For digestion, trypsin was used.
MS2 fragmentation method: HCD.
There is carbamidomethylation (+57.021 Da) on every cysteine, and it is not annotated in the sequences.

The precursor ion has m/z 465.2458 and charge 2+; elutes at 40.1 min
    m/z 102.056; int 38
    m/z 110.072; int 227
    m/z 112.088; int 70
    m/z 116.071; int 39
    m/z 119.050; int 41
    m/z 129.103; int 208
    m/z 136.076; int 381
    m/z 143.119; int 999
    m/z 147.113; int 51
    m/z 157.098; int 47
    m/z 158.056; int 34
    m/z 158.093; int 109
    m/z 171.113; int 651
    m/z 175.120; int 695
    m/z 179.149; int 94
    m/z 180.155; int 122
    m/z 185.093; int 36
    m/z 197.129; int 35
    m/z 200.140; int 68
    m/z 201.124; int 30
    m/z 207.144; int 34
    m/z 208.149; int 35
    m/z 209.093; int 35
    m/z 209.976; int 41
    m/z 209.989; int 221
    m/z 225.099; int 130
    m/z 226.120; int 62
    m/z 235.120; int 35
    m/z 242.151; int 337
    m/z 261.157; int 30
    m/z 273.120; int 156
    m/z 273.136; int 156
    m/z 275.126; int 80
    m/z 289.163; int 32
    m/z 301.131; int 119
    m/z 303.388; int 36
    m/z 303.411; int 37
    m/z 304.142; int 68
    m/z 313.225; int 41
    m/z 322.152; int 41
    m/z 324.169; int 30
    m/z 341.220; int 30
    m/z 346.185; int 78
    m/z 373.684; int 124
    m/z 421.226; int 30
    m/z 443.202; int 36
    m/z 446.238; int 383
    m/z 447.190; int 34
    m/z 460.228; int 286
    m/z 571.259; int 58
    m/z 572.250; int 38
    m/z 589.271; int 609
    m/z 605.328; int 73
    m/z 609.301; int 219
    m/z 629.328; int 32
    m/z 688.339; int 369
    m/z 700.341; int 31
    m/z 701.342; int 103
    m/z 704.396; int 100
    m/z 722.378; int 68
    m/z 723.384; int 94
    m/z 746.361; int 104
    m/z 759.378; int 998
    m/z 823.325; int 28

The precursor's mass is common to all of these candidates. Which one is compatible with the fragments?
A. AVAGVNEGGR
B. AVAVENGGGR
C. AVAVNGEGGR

B (AVAVENGGGR).

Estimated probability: 99%
Assigned peaks: 175.120 = y1; 289.163 = y3; 346.185 = y4; 460.228 = y5; 589.271 = y6; 688.339 = y7; 759.378 = y8; 171.113 = b2; 242.151 = b3; 341.220 = b4; 158.093 = y1-NH3; 443.202 = y5-NH3; 571.259 = y6-H2O; 572.250 = y6-NH3; 143.119 = a2; 313.225 = a4; 102.056 = E immonium; 112.088 = R-NH3 immonium